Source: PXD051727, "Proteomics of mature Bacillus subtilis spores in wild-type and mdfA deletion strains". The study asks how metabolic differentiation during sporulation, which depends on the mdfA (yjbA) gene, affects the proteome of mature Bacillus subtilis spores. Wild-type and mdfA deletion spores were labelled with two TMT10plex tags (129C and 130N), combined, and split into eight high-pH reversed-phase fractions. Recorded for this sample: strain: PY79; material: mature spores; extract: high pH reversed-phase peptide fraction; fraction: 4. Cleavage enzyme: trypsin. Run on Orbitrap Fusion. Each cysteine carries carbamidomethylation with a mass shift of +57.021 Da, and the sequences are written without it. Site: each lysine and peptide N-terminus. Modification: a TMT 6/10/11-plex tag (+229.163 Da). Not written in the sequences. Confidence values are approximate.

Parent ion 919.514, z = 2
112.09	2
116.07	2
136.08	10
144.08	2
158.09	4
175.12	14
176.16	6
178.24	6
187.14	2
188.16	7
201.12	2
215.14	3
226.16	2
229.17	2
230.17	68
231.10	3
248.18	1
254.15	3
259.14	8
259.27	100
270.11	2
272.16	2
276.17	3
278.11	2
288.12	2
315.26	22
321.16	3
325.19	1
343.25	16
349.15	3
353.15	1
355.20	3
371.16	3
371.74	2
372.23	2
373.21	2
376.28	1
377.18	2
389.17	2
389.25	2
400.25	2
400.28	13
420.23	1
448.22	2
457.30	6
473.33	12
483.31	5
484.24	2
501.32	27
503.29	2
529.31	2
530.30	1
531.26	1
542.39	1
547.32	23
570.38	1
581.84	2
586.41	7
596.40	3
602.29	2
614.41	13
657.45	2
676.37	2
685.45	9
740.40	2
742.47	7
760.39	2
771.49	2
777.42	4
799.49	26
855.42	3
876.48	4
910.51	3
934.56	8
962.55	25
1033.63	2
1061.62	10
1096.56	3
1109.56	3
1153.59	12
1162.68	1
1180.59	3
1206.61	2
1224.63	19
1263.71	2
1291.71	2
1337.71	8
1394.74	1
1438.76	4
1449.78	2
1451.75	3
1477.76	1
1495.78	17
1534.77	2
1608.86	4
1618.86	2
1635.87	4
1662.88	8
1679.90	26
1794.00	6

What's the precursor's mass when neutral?
The neutral mass is 1837.013 Da, from (m/z − 1.00728) × 2.

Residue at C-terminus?
Arginine, symbol R.

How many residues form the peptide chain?
Its length is 16 residues.

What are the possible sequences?
IGTIAGGYVTEGTITR (99%)

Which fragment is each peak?
cleaved tag: 230.17
b3+: 501.32
b7+: 799.49
b8+: 962.55
y5+: 547.32
a1+: 315.26
y12+: 1224.63
y15+: 1495.78
b1+: 343.25
y1+: 175.12
b2+: 400.28
b4+: 614.41
y11+: 1153.59
a3+: 473.33
b9+: 1061.62
imm Y: 136.08
b5+: 685.45
a8+: 934.56
y2-NH3+: 259.14
y13+: 1337.71
a4+: 586.41
b6+: 742.47
b3-H2O+: 483.31
y14+: 1438.76
y7+: 777.42
y1-NH3+: 158.09
y8+: 876.48
internal GTI-H2O: 254.15
internal TE: 231.10
y2+: 276.17
b4-H2O+: 596.40
internal AGGY: 349.15
internal TI: 215.14
prec-H2O++: 910.51
y10+: 1096.56
b11+: 1291.71
internal TEG: 288.12
y5-H2O+: 529.31
y6+: 676.37
y3-NH3+: 372.23
y3+: 389.25
a11+: 1263.71
y12-H2O+: 1206.61
b13+: 1449.78
internal TI-CO: 187.14
internal GGY: 278.11
internal GTIT: 373.21
a9+: 1033.63
internal TEG-H2O: 270.11
internal GGYV: 377.18
a7+: 771.49
internal VT: 201.12
internal GTI: 272.16
imm R-NH3: 112.09
y7-NH3+: 760.39
a5+: 657.45
internal TEGT: 389.17
b10+: 1162.68
y15-H2O+: 1477.76
y5-NH3+: 530.30

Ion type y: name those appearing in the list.
y1, y2, y3, y5, y6, y7, y8, y10, y11, y12, y13, y14 and y15.

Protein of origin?
Translation initiation factor IF-2 (infB, P17889), residues 637 to 652.

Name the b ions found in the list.
b1, b2, b3, b4, b5, b6, b7, b8, b9, b10, b11 and b13.